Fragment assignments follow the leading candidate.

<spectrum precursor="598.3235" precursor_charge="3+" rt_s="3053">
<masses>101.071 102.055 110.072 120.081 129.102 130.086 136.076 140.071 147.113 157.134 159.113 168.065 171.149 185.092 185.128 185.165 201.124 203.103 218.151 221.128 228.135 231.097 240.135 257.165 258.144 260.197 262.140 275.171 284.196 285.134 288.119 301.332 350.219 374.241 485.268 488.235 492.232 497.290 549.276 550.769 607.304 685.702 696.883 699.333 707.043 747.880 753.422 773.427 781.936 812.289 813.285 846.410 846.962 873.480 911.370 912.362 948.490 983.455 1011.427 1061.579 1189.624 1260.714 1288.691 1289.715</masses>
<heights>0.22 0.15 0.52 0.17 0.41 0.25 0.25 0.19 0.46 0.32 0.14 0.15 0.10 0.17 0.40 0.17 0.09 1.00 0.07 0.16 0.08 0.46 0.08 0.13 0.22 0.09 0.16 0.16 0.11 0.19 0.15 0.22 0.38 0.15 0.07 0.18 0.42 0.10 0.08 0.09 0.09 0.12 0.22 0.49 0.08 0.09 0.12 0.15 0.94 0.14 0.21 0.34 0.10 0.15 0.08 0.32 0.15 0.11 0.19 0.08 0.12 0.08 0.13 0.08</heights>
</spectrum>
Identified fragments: [(101.071, "immonium Q"), (102.055, "immonium E"), (129.102, "y1-H2O+"), (130.086, "y1-NH3+"), (136.076, "immonium Y"), (147.113, "y1+"), (203.103, "a2+"), (231.097, "b2+"), (258.144, "y2-NH3+"), (275.171, "y2+"), (288.119, "b3+"), (374.241, "y3+"), (485.268, "y4-NH3+"), (696.883, "y12++"), (753.422, "y13++"), (773.427, "y14-NH3++"), (781.936, "y14++"), (873.480, "y8+")]
Call: TEGLYRTVGSNIQVQK
Confidence in the match: 90%
Lower-ranked matches: none
Modified residues: none
Chemical formula: C77H129N23O26
Precursor mass error: +0.4 ppm
Cleavages seen: 7 of 15
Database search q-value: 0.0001
Source protein: Oligophrenin-1 (Ophn1, Q99J31)
Protein positions: 404-419
Measured neutral mass: 1791.949 Da
Residues whose order the peaks leave open: T1-E2, Y5-V8, G9-Q13

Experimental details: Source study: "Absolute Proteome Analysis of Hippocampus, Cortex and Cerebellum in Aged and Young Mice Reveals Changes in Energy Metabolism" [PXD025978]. Species of origin: Mus musculus. Label-free total protein approach proteomics comparing young (1 month) and aged (22 month) mouse brains. Hippocampus, frontal cortex and cerebellum from five animals per age group were analysed to assess age-related changes in energy metabolism and neurotransmission proteins. Conditions of this sample: strain: C57BL/10J; extract: SDS lysate, MED FASP LysC and trypsin digest. Proteins were subjected to digestion with trypsin. Recorded with HCD fragmentation (instrument: Q Exactive HF).